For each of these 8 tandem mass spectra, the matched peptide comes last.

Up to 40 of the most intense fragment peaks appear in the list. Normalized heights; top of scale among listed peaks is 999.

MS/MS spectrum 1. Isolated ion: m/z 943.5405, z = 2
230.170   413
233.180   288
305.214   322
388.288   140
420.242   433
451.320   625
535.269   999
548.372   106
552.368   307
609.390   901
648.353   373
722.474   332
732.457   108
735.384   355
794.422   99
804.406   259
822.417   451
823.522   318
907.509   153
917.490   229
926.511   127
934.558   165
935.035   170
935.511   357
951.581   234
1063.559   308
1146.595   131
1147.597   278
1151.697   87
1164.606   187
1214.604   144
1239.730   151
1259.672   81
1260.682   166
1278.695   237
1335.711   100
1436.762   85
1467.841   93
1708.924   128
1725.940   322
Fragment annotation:
tag ion 305.214
b1+ 420.242
y1+ 451.320
b2+ 535.269
y2+ 552.368
y3+ 609.390
b3+ 648.353
y4+ 722.474
b4+ 735.384
a5+ 794.422
b5-H2O+ 804.406
b5+ 822.417
y5+ 823.522
b6-H2O+ 917.490
y6-NH3+ 934.558
parent-NH3++ 935.035
y6+ 951.581
b7+ 1063.559
b8-H2O+ 1146.595
y8+ 1151.697
b8+ 1164.606
b9-H2O+ 1259.672
Candidate sequences:
1. [+304.2071]-DDLSSIQTLGTK[+304.2071] (99%)
Theoretical neutral mass: 1885.0654 Da | Error: +0.6 ppm | Observed mass: 1885.066 Da

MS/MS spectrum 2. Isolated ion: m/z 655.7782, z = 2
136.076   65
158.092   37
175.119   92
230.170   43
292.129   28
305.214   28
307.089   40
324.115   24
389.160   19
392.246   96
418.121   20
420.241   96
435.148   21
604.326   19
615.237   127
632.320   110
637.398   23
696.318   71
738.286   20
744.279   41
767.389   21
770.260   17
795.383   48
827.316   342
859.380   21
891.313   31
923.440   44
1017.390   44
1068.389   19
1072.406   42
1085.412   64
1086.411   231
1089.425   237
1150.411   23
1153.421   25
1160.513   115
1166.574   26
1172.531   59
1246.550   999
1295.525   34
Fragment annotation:
imm. Y 136.076
y1-NH3+ 158.092
y1+ 175.119
tag ion 305.214
y2-NH3+ 307.089
y2+ 324.115
a1+ 392.246
b1+ 420.241
y3-NH3+ 435.148
y4+ 615.237
b3-CH4SO+ 632.320
b3+ 696.318
y5+ 744.279
b4-CH4SO+ 795.383
y6-CH4SO+ 827.316
b4+ 859.380
y6+ 891.313
b5-CH4SO+ 923.440
Candidate sequences:
1. [+304.2071]-DM[+15.9949]EYQC[+45.9877]R (90%)
Observed mass: 1309.542 Da

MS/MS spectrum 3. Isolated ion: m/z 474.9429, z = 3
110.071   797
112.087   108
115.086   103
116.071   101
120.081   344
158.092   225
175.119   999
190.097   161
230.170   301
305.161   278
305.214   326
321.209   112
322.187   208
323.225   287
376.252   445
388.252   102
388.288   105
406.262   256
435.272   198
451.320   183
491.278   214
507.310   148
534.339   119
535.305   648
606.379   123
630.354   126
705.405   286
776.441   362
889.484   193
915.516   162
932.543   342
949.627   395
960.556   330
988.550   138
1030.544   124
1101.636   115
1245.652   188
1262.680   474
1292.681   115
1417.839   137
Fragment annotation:
imm. R-NH3 112.087
imm. F 120.081
y1-NH3+ 158.092
y1+ 175.119
y2-NH3+ 305.161
tag ion 305.214
y2+ 322.187
b1+ 376.252
y3+ 435.272
b2+ 491.278
y4+ 534.339
b3-NH3+ 630.354
y6+ 705.405
y7+ 776.441
b6+ 889.484
y8-NH3+ 915.516
y8+ 932.543
a7+ 960.556
b7+ 988.550
y9-NH3+ 1030.544
b8+ 1101.636
Candidate sequences:
1. [+304.2071]-ADRAGNVIFR (99%)
Theoretical neutral mass: 1421.8064 Da | Error: +0.3 ppm | Observed mass: 1421.807 Da

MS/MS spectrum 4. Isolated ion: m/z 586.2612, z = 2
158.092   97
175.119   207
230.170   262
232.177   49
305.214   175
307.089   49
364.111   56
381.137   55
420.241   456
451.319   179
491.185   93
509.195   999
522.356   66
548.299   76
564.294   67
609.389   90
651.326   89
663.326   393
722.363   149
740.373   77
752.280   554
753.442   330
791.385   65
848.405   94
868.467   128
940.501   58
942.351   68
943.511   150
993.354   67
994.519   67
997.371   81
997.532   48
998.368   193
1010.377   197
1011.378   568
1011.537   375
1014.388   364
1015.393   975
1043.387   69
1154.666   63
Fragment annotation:
y1-NH3+ 158.092
y1+ 175.119
tag ion 305.214
y2-NH3+ 307.089
y3-NH3+ 364.111
y3+ 381.137
b1+ 420.241
y4-H2O+ 491.185
y4+ 509.195
b2+ 548.299
b3+ 663.326
y6+ 752.280
b4+ 791.385
b5+ 848.405
Candidate sequences:
1. [+304.2071]-DQDQGC[+45.9877]R (90%)
Observed mass: 1170.508 Da

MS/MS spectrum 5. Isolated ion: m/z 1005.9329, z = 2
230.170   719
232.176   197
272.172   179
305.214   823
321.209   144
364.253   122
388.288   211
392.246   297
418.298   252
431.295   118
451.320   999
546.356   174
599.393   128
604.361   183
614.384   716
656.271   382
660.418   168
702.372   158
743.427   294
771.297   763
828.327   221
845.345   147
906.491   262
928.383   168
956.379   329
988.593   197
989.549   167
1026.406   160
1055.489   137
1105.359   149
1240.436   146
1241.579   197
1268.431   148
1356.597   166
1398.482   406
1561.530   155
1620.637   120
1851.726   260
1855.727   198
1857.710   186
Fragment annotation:
tag ion 305.214
a1+ 364.253
b1+ 392.246
y1+ 451.320
y2+ 614.384
b3+ 656.271
y3+ 743.427
b4+ 771.297
b5+ 828.327
y4+ 906.491
a6+ 928.383
b6+ 956.379
y5+ 1055.489
a8+ 1240.436
b8+ 1268.431
Candidate sequences:
1. [+304.2071]-SC[+45.9877]DDGQC[+45.9877]YEYK[+304.2071] (90%)
Observed mass: 2009.851 Da

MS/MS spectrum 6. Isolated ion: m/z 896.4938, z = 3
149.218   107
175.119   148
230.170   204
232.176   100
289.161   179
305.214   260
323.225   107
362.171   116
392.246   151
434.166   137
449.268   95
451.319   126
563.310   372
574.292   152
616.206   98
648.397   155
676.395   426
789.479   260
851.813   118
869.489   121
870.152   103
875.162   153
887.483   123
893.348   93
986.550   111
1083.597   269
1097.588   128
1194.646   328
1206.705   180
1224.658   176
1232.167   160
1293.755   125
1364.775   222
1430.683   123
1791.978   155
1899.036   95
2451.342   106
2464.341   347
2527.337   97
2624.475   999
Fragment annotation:
y1+ 175.119
y2+ 289.161
tag ion 305.214
b1+ 392.246
b2+ 449.268
b3+ 563.310
y5+ 574.292
a4+ 648.397
b4+ 676.395
b5+ 789.479
parent-CH4SO+++ 875.162
y8+ 1206.705
y9+ 1293.755
y10+ 1364.775
Candidate sequences:
1. [+304.2071]-SGNIINM[+15.9949]SSVASSIK[+304.2071]GVENR (99%)
Theoretical neutral mass: 2686.4569 Da | Error: +1.0 ppm | Observed mass: 2686.460 Da

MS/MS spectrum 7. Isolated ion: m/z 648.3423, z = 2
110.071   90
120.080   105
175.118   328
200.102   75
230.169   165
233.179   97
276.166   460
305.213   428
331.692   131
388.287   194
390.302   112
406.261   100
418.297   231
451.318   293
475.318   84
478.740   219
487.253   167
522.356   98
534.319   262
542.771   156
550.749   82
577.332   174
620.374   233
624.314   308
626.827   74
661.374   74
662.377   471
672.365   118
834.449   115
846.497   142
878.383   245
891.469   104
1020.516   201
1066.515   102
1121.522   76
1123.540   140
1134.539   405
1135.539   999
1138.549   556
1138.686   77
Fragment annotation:
y1+ 175.118
y2+ 276.166
tag ion 305.213
a1+ 390.302
b1+ 418.297
b2+ 475.318
b3+ 624.314
y6+ 672.365
b5+ 834.449
y8+ 878.383
b6+ 891.469
b7+ 1020.516
Candidate sequences:
1. [+304.2071]-LGC[+45.9877]PLGETR (90%)
Observed mass: 1294.670 Da

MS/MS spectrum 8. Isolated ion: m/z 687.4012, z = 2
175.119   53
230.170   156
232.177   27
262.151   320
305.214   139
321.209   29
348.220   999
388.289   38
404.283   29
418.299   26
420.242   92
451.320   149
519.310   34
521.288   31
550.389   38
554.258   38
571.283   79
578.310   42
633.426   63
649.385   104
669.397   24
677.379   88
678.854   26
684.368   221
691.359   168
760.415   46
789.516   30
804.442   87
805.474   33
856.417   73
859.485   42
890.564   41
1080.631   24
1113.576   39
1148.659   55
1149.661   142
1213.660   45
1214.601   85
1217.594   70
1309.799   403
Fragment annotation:
tag ion 305.214
b1+ 420.242
y1+ 451.320
b2+ 521.288
y2+ 550.389
b3+ 578.310
y3-CH4SO+ 633.426
a4+ 649.385
b4+ 677.379
b5-CH4SO+ 760.415
y5-CH4SO+ 789.516
b6-CH4SO+ 859.485
y6-CH4SO+ 890.564
Candidate sequences:
1. [+304.2071]-DTGVM[+15.9949]VK[+304.2071] (90%)
Theoretical neutral mass: 1372.7881 Da | Error: -0.2 ppm | Observed mass: 1372.788 Da

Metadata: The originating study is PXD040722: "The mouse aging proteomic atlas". The specimen is from Mus musculus. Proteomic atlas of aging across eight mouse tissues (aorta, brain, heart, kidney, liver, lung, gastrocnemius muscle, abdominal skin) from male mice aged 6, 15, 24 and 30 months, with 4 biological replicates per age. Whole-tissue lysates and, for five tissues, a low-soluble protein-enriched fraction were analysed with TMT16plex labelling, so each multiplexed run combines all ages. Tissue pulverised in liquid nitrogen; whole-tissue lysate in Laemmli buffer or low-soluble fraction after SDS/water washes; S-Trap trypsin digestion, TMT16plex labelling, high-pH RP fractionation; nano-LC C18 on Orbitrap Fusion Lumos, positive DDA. Peptides were generated by digestion with trypsin. Acquired on Orbitrap Fusion Lumos.